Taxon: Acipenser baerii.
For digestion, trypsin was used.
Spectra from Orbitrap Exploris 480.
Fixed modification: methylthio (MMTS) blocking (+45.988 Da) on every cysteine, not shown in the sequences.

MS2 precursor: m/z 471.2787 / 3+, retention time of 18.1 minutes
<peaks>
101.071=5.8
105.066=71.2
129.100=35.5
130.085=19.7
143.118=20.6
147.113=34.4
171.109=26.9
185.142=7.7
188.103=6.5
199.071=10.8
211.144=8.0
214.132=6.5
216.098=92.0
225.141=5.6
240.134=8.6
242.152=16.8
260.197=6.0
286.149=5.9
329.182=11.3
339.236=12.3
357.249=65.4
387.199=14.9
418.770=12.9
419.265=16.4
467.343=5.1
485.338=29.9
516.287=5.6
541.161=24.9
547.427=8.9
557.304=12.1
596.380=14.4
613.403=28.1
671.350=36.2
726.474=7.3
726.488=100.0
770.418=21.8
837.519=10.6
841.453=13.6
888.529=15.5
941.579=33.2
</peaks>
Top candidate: SQALASQLQKPIK
Probability correct: 98%
Competing matches: none close
Modified residues: none
Error: -3.7 ppm
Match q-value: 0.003
Cleavage: one end was not made by the enzyme
Residues the ladder does not order: S1-Q2, A3-A5, S6-Q7, Q9-K10
Ions assigned:
immonium Q: 101.07
y1-NH3: 130.09
y1: 147.11
a2: 188.10
b2-NH3: 199.07
PI internal: 211.14
b2: 216.10
y2: 260.20
SQL internal: 329.18
y3: 357.25
y7-NH3++: 419.27
y5-NH3: 596.38
y5: 613.40
y6: 726.49
y7-NH3: 837.52
y8: 941.58